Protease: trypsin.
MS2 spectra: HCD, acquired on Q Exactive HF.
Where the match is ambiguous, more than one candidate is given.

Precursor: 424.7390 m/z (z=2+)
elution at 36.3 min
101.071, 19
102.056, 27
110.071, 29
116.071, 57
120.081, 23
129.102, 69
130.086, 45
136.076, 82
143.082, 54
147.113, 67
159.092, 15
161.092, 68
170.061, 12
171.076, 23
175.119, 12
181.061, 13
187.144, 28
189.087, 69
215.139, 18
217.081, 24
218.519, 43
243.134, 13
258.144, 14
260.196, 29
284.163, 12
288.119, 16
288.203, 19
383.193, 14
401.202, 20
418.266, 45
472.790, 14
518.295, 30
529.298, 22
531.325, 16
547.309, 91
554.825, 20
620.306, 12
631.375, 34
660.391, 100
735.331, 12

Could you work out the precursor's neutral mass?
M = (m/z − 1.00728) × 2 = 847.463 Da.

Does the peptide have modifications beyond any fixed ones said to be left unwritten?
No, there is none to report.

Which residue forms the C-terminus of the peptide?
It is lysine (K).

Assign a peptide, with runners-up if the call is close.
STIESALK, probability 0.99

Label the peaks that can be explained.
660.391 y6, 547.309 y5, 189.087 b2, 129.102 y1-H2O, 161.092 a2, 147.113 y1, 418.266 y4, 130.086 y1-NH3, 260.196 y2, 187.144 int(TI-CO), 102.056 imm(E), 217.081 int(ES), 171.076 b2-H2O, 529.298 y5-H2O, 401.202 int(IESA), 215.139 int(TI), 288.119 int(ESA), 243.134 int(IE), 284.163 b3-H2O

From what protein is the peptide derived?
Translational activator of cytochrome c oxidase 1 (Taco1, Q8K0Z7), residues 117 to 124.

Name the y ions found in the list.
y1, y2, y4, y5 and y6.